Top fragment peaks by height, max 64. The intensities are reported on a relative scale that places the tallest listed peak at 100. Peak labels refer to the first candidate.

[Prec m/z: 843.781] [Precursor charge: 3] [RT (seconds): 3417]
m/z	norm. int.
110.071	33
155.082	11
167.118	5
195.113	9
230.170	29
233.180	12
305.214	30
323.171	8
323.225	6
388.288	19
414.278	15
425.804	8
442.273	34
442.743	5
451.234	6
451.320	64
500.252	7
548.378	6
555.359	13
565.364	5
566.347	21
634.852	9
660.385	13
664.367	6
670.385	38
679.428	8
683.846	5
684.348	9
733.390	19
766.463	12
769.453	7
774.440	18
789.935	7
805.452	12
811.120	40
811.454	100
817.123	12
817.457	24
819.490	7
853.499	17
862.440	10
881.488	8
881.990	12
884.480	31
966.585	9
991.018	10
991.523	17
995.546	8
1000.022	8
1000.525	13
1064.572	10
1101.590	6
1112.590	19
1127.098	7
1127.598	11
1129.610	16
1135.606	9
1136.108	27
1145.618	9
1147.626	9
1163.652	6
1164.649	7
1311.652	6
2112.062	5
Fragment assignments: y1 +K(tmtpro) = 451.320, y2 +D = 566.347, y3 +I = 679.428, y4 +S = 766.463, y5 +S = 853.499, y6 +L = 966.585, b1 +(tmtpro)-H = 442.273, b2 +L = 555.359, b3 +D = 670.385, b4 +V = 769.453, b5 +D = 884.480, b5++ = 442.743, b7 +LD = 1112.590, b8++ +R = 634.852, y8-H3PO4 = 1163.652, y9-H3PO4++ = 660.385, y11-H3PO4++ = 774.440, y13-H3PO4++ = 881.488, y15-H3PO4++ = 995.546, b10-H3PO4++ = 733.390, b11-H3PO4++ = 789.935, b15-H3PO4++ = 991.018, a1 = 414.278, prec-H3PO4+++ = 811.120, Imm-H = 110.071, whole tag = 305.214, prec-H3PO4+++ isotope = 811.454, y13-H3PO4++ isotope = 881.990, b15-H3PO4++ isotope = 991.523, y8-H3PO4 isotope = 1164.649
Likeliest peptide: (tmtpro)-HLDVDLDRQS(ph)LSSIDK(tmtpro)
Confidence in the match: confident
Mods: a TMTpro tag on the N-terminus, phosphorylation on S10 and a TMTpro tag on K16
Chemical formula: C93[13C]14H180N25[15N]4O38P
Calculated mass: 2528.3133 Da
Share of listed intensity explained: 64%
Bond coverage: 13 of 15
From protein: Brefeldin A-inhibited guanine nucleotide-exchange protein 2 (ARFGEF2, Q9Y6D5)
Protein's organism: Homo sapiens
Precursor neutral mass: 2528.321 Da
Residues whose order the peaks leave open: L6-D7, Q9-S10

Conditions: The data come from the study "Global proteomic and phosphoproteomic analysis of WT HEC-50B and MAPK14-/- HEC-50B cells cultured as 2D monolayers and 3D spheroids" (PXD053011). The sample was taken from Homo sapiens. Protease for the digest: trypsin. MS instrument: Orbitrap Exploris 480 | fragmentation: HCD.